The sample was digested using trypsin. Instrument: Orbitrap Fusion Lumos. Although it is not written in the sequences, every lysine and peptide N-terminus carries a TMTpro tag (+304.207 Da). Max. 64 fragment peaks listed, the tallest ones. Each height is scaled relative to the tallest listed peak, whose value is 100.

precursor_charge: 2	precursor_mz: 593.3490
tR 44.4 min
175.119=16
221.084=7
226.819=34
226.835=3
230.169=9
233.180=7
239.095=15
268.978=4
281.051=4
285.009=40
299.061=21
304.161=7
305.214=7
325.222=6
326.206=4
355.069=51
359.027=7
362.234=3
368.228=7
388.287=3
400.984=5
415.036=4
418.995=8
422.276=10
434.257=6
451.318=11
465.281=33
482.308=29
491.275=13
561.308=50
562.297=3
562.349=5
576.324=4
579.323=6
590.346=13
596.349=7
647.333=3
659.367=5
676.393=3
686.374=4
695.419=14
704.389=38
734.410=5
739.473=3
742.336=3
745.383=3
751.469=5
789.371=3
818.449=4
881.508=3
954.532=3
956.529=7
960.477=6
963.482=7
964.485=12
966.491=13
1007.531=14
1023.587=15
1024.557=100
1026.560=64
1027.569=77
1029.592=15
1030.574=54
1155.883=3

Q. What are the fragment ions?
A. 175.119 y(1) +R, 482.308 y(4) +PPL, 596.349 y(5) +N, 695.419 y(6) +V, 362.234 b(1) +G, 491.275 b(2) +E, 590.346 b(3) +V, 704.389 b(4) +N, 368.228 y(3)-NH3, 465.281 y(4)-NH3, 579.323 y(5)-NH3, 686.374 b(4)-H2O, 562.349 a(3), 676.393 a(4), 305.214 cleaved tag

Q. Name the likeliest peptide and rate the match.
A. GEVNPPLR, 0.99